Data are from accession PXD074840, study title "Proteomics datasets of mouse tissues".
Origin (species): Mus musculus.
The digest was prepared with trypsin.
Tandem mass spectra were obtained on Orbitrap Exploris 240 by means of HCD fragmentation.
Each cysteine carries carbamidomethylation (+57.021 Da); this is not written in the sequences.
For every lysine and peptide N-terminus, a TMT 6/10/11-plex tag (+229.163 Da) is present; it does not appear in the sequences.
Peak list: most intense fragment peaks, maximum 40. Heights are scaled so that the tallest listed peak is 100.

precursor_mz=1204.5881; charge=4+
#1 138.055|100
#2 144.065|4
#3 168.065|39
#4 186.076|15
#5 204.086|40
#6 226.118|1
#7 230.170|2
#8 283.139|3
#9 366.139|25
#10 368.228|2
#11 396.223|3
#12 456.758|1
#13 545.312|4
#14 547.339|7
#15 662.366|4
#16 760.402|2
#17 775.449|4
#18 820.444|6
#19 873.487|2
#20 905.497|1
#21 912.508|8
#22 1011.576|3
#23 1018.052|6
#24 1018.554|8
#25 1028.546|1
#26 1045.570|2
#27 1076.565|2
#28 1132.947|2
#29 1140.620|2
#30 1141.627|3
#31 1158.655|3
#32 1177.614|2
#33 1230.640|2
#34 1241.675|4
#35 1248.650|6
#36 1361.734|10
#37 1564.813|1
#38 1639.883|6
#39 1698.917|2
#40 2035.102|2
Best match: no reliable match
Measured neutral mass: 4814.323 Da